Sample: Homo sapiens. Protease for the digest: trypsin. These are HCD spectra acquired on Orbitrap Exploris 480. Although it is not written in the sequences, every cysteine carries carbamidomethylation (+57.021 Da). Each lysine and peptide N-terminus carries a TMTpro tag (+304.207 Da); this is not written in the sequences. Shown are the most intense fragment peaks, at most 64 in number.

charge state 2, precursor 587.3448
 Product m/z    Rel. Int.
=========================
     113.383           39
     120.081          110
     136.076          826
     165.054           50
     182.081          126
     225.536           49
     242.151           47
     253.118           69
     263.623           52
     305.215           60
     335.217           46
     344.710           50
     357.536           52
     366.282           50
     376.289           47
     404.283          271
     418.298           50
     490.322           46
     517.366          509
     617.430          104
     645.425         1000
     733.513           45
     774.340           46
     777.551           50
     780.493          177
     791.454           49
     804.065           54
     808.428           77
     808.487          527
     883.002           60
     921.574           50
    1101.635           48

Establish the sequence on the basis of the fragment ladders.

The precursor's neutral mass is 1172.675 Da, given m/z 587.3448 and charge 2+.

In the b series, reading runs from the N-terminus and begins at a proton (1.007):
b1 404.283: +403.276 = V with the terminal +304.21
b2 517.366: +113.083 = L/I
b3 645.425: +128.059 = Q
b4 808.487: +163.062 = Y
b5 921.574: +113.087 = L/I
Interval from the last b ion to the full peptide (MH+ less H2O): 234.10 = possibly A + Y, or F + S, or H + P (order not shown)

So far the sequence reads VLQYL{234.10}, with masses in place of the unread parts. Read L as L or I.

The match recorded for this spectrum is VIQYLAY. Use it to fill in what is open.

- AY: calculated 234.100, observed 234.10
Total: 1172.677 Da calculated, 1172.675 Da from the precursor.

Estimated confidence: 99%
Identified fragments: 182.081 y1, 253.118 y2, 404.283 b1, 517.366 b2, 645.425 b3, 808.487 b4, 921.574 b5, 791.454 b4-17, 376.289 a1, 617.430 a3, 780.493 a4, 242.151 int. IQ, 136.076 imm(Y), 305.215 whole tag